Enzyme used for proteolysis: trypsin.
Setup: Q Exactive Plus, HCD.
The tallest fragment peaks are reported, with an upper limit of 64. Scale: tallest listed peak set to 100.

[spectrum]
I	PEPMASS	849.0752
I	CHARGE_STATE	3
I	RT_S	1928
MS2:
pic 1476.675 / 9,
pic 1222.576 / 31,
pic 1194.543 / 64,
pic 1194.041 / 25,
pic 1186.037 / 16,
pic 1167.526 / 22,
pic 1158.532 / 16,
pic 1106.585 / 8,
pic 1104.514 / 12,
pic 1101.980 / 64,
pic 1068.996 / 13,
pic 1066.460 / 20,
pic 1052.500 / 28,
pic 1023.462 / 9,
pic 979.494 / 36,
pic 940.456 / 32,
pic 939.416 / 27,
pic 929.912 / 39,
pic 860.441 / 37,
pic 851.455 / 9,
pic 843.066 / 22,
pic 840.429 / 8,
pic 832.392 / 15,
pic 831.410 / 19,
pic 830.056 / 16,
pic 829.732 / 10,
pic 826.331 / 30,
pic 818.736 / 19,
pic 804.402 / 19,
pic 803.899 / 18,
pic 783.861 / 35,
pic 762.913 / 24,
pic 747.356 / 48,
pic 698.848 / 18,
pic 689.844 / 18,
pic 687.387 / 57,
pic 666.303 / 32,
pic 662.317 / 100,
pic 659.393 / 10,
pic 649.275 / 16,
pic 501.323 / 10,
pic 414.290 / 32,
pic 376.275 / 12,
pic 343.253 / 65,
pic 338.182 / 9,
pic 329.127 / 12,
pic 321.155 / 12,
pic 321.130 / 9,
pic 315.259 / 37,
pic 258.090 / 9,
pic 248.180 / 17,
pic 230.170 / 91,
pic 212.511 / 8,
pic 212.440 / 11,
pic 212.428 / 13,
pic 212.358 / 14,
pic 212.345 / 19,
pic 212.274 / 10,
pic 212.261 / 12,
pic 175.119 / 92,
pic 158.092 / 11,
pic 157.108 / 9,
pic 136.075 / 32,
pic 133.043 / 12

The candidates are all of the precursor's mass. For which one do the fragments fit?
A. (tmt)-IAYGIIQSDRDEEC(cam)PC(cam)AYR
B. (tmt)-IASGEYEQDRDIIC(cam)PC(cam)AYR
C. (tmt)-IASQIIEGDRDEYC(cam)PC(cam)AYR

The answer is B, (tmt)-IASGEYEQDRDIIC(cam)PC(cam)AYR.

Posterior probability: 99%
Matched peaks:
175.119,y1
338.182,y2
666.303,y5
826.331,y6
939.416,y7
1052.500,y8
1167.526,y9
662.317,y10^2
783.861,y12^2
929.912,y14^2
1066.460,y17^2
1101.980,y18^2
343.253,b1
414.290,b2
501.323,b3
687.387,b5
979.494,b7
1222.576,b9
689.844,b10^2
747.356,b11^2
803.899,b12^2
860.441,b13^2
940.456,b14^2
1068.996,b16^2
1104.514,b17^2
1186.037,b18^2
157.108,y1-H2O
158.092,y1-NH3
321.155,y2-NH3
649.275,y5-NH3
1476.675,b11-NH3
315.259,a1
659.393,a5
843.066,parent-H2O^3
258.090,internal-C(cam)P
329.127,internal-PC(cam)A
133.043,imm. C(cam)
136.075,imm. Y
230.170,intact tag
804.402,b12^2 M+1